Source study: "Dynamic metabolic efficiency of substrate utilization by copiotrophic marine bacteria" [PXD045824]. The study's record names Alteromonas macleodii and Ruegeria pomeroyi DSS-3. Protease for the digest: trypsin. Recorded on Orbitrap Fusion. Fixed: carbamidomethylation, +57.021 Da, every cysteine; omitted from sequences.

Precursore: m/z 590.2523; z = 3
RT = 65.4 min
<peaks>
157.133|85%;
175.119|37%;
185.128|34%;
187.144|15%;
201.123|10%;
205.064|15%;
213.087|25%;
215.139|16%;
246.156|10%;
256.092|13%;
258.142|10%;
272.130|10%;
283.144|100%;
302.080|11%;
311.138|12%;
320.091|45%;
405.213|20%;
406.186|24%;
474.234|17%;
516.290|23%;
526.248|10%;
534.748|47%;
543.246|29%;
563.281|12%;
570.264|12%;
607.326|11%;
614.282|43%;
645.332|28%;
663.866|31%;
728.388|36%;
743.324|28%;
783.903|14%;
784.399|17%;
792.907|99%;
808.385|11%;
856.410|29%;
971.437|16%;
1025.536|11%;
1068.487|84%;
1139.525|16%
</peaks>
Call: YFDGM[Oxidation]APDLEAHCAR (99%)
Mods: oxidation on M5
Calculated mass: 1767.7345 Da
Precursor error: +0.3 ppm
Intensity explained: 53%
Bond coverage: 11 of 14
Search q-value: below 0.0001
Protein: Probable branched-chain-amino-acid aminotransferase (SPO0388, Q5LXH5)
Residues: 42-56
Neutral mass: 1767.735 Da
Peaks accounted for: 175.119: y1, 246.156: y2, 406.186: y3, 543.246: y4, 272.130: y4 2+, 614.282: y5, 743.324: y6, 856.410: y7, 971.437: y8, 1068.487: y9, 534.748: y9 2+, 1139.525: y10, 570.264: y10 2+, 311.138: b2, 283.144: a2, 205.064: internal-GM[Oxidation], 213.087: internal-PD, 320.091: internal-DGM[Oxidation], 526.248: internal-PDLEA